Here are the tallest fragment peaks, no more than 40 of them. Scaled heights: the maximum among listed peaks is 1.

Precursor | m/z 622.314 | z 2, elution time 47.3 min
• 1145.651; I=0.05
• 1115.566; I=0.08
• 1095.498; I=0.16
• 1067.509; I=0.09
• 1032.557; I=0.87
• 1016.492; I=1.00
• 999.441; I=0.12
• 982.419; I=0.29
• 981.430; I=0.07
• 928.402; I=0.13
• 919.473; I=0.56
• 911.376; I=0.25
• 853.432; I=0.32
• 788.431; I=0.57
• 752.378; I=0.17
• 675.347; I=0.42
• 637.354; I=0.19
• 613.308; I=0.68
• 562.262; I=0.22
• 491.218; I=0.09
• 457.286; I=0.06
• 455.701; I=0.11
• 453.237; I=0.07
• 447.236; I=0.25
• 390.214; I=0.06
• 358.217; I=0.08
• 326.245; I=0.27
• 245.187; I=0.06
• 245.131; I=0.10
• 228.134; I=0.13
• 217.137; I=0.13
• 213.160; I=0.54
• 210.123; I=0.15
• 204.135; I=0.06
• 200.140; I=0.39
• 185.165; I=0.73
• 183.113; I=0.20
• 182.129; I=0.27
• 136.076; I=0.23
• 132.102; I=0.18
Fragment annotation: y1 = 132.10, imm. Y = 136.08, a2 = 200.14, b2-H2O = 210.12, b2 = 228.13, y2 = 245.19, y4 = 453.24, precursor-H2O 2+ = 613.31, y6 = 637.35, y7 = 752.38, y8 = 853.43, b8-NH3 = 911.38, b8 = 928.40, b9-H2O = 981.43, b9-NH3 = 982.42, b9 = 999.44, y9 = 1016.49, b10-NH3 = 1095.50, y10 = 1115.57
Match: QVYTDAIDALL and a sodium ion in place of a proton (+21.982 Da), position not fixed by the fragments
Confidence: 90%
Source protein: Thioredoxin (Celly_0856, F0RD01)
Protein positions: 95-105
Measured neutral mass: 1242.613 Da

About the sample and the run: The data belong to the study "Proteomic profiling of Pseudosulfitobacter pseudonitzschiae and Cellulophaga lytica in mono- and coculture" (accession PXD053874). Organisms in this study: Cellulophaga lytica and Pseudosulfitobacter pseudonitzschiae. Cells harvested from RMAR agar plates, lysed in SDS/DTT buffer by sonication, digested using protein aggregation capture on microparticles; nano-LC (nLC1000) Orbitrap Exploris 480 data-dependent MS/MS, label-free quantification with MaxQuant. Sample details: material: cells from agar colonies; medium: RMAR agar (1.2% agar). The digestion used trypsin. The peptide ions were fragmented by HCD; the mass spectrometer was Orbitrap Exploris 480.